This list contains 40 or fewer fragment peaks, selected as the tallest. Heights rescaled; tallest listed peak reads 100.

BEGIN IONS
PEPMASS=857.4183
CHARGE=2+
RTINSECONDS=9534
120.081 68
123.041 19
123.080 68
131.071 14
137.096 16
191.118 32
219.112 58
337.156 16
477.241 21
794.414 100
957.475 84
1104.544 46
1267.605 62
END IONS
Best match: AFLDYFYGLFSTNR
ID confidence: 90%
Modified residues: none
Formula: C83H112N18O22
Share of listed intensity explained: 78%
Protein: Uncharacterized protein (CHLRE_07g316000v5, A8I6D1)
Location: 10-23
Taxon: Chlamydomonas reinhardtii
Measured neutral mass: 1712.822 Da
Stretches of unproven order: A1-F2, L3-D4, G8-F10, S11-R14
Annotated peaks:
m/z 477.241: y4
m/z 794.414: y7 +GLF
m/z 957.475: y8 +Y
m/z 1104.544: y9 +F
m/z 1267.605: y10 +Y
m/z 219.112: b2 +AF
m/z 191.118: a2
m/z 120.081: F immonium

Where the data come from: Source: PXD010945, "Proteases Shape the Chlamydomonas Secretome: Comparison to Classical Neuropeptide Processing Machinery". In terms of species, the sample is from Chlamydomonas reinhardtii. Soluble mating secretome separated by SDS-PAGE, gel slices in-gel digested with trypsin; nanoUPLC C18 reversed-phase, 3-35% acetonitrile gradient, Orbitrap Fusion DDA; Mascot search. Sample details: material: soluble secretome of mating gametes; extract: SDS-PAGE gel slice, tryptic digest. Protein digestion was performed with trypsin. The instrument used was Orbitrap Fusion.